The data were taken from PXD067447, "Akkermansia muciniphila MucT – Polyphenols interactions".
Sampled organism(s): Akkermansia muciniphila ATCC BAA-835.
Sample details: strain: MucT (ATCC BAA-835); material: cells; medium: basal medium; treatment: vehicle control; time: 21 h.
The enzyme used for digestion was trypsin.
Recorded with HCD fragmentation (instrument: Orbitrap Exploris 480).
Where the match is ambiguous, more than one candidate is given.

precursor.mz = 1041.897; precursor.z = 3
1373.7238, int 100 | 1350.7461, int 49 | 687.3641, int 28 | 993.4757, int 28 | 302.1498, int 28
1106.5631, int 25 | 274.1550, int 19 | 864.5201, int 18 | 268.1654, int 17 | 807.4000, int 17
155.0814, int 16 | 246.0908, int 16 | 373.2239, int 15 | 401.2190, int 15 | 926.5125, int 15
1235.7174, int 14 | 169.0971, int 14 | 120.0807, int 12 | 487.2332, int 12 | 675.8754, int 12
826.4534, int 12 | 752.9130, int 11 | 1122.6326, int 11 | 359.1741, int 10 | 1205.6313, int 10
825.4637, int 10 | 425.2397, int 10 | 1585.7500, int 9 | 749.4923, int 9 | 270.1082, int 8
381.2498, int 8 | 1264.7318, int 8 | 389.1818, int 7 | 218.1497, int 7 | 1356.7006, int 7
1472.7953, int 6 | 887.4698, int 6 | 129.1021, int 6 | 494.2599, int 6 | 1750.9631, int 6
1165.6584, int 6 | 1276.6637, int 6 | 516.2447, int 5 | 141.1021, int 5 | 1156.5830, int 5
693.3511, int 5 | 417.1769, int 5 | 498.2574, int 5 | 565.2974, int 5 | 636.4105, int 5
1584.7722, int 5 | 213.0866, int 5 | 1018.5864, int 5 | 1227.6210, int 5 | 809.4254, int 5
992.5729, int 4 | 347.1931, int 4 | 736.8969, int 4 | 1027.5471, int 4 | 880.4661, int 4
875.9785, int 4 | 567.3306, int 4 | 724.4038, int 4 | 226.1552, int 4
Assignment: MNIQPKITPVLDPGFVPAVLWNQAFEAK
Estimated confidence: 99%
Modifications: none | Formula: C147H227N35O38S | Monoisotopic mass: 3122.6627 Da | Explained intensity: 82% | From protein: ROK family protein (Amuc_0590, B2UPF0) | Residues: 1-28 | Order not shown by the fragments: M1-N2, P5-I7, P9-V10, A27-K28
Ion assignments:
m/z 218.1497: y(2)
m/z 347.1931: y(3)
m/z 494.2599: y(4)
m/z 565.2974: y(5)
m/z 693.3511: y(6)
m/z 807.4000: y(7)
m/z 993.4757: y(8)
m/z 1106.5631: y(9)
m/z 1205.6313: y(10)
m/z 1276.6637: y(11)
m/z 1373.7238: y(12)
m/z 687.3641: y(12) 2+
m/z 1472.7953: y(13)
m/z 736.8969: y(13) 2+
m/z 887.4698: y(16) 2+
m/z 246.0908: b(2)
m/z 359.1741: b(3)
m/z 487.2332: b(4)
m/z 825.4637: b(7)
m/z 926.5125: b(8)
m/z 1122.6326: b(10)
m/z 1235.7174: b(11)
m/z 1350.7461: b(12)
m/z 675.8754: b(12) 2+
m/z 724.4038: b(13) 2+
m/z 752.9130: b(14) 2+
m/z 826.4534: b(15) 2+
m/z 1750.9631: b(16)
m/z 875.9785: b(16) 2+
m/z 129.1021: y(1)-H2O
m/z 1356.7006: y(12)-NH3
m/z 141.1021: int. PA-CO
m/z 155.0814: int. PG
m/z 169.0971: int. PA
m/z 213.0866: int. DP
m/z 226.1552: int. PK
m/z 268.1654: int. VPA
m/z 270.1082: int. DPG
m/z 302.1498: int. PGF
m/z 381.2498: int. PAVL
m/z 401.2190: int. PGFV
m/z 417.1769: int. DPGF
m/z 425.2397: int. PVLD
m/z 567.3306: int. PAVLW
m/z 636.4105: int. PKITPV
m/z 120.0807: Imm-F